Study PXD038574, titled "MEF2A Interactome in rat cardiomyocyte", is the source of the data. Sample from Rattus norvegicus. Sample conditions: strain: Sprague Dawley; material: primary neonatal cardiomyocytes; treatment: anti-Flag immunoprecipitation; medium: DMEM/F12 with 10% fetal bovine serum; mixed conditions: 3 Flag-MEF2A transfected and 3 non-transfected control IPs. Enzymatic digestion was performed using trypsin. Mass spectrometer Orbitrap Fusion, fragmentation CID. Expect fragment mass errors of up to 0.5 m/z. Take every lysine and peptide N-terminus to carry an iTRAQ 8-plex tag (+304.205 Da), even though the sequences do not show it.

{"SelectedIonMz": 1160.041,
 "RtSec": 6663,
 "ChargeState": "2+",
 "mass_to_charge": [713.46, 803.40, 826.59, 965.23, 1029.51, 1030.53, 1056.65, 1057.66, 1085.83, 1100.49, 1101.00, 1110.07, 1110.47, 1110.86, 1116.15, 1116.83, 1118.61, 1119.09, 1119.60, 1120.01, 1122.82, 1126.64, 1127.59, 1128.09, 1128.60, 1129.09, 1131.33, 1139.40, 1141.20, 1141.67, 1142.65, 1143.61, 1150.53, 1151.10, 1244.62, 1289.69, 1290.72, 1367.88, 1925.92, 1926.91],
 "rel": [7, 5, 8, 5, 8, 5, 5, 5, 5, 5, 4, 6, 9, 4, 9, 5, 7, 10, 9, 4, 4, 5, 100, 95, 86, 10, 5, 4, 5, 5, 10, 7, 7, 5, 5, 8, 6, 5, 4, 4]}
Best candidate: GFGFITFTNPEHASDAM[Oxidation]R selected as M+1 (low, 50%)
Assignments:
mz,ion
713.46,b4
803.40,y7
826.59,b5
1029.51,y9
1030.53,y9 iso1
1056.65,b7-H2O
1057.66,b7-NH3
1126.64,y10-NH3
1150.53,prec-H2O 2+
1244.62,y11
1289.69,b9
1290.72,b9 iso1
1925.92,b15
1926.91,b15 iso1